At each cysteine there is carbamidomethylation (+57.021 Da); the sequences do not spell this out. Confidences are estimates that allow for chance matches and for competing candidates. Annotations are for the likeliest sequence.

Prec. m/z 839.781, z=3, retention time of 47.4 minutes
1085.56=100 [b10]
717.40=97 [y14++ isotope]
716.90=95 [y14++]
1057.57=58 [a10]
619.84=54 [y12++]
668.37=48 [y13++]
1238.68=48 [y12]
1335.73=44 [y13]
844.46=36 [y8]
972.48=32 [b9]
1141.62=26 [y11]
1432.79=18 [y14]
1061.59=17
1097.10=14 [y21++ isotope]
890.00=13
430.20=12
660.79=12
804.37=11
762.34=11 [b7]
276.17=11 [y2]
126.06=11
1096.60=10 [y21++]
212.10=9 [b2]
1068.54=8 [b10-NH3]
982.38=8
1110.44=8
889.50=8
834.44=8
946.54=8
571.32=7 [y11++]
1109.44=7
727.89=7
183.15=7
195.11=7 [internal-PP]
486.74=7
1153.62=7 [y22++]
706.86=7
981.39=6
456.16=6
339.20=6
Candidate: NPNATELPLLPPPPSLPTIGAETR + a sodium ion in place of a proton (+21.982 Da) (site open)
Estimated confidence: 40%
Measured neutral mass: 2516.321 Da

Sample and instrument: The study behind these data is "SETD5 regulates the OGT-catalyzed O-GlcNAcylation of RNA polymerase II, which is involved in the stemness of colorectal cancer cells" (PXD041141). In terms of species, the sample is from Homo sapiens. Anti-FLAG immunoprecipitation of SETD5, SDS-PAGE band excision, in-gel tryptic digestion; nanoLC C18 on an Orbitrap Fusion Lumos with HCD and oxonium-ion-triggered EThcD, data-dependent acquisition. Recorded for this sample: strain: HEK293T; material: cells, anti-FLAG immunoprecipitate (SETD5 gel band); genotype: Flag-SETD5 and OGT overexpression; treatment: Thiamet-G (OGA inhibitor); extract: anti-FLAG immunoprecipitation, in-gel tryptic digest. Protein cleavage by trypsin. Measured on Orbitrap Fusion Lumos (HCD).